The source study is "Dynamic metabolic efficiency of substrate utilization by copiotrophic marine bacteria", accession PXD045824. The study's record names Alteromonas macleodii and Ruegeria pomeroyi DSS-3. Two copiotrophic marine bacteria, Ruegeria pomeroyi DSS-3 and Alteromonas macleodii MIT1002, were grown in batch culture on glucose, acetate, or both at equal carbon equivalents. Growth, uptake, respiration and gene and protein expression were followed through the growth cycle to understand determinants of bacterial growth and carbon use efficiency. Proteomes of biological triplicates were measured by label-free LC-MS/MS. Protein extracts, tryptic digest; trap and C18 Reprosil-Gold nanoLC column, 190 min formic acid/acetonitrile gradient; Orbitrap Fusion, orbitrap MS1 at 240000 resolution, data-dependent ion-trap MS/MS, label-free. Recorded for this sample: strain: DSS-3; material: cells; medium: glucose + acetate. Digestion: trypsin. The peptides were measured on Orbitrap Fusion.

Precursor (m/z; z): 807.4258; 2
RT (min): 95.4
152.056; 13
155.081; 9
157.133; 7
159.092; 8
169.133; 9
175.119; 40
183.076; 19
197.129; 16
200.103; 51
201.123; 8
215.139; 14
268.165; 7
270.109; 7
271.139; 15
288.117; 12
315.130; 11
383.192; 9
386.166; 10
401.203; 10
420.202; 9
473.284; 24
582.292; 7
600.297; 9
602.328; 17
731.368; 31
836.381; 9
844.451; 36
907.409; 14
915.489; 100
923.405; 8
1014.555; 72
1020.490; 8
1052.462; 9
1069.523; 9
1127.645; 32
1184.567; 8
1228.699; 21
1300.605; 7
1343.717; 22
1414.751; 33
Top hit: AQADTLVALEEAGAVR [0.99]
Formula: C68H116N20O25 | Mass error: -3.1 ppm | Share of listed intensity explained: 80% | Backbone bonds with an ion: 11 of 15 | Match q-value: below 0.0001 | Protein match: Renal dipeptidase family protein (SPO1311, Q5LTV1) | Residues: 87-102 | Taxon: Ruegeria pomeroyi | Measured neutral mass: 1612.837 Da | Order not fixed by the main ion series: A1-Q2, A12-V15
Peak annotations:
- y1, 175.119
- b2-NH3, 183.076
- int(TL-H2O), 197.129
- b2, 200.103
- int(TL), 215.139
- int(ADT-H2O), 270.109
- b3, 271.139
- int(ADT), 288.117
- int(QAD), 315.130
- b4, 386.166
- int(ADTL), 401.203
- y5, 473.284
- b6-H2O, 582.292
- b6, 600.297
- y6, 602.328
- y7, 731.368
- y8, 844.451
- y9, 915.489
- y10, 1014.555
- y11, 1127.645
- y12, 1228.699
- y13, 1343.717
- y14, 1414.751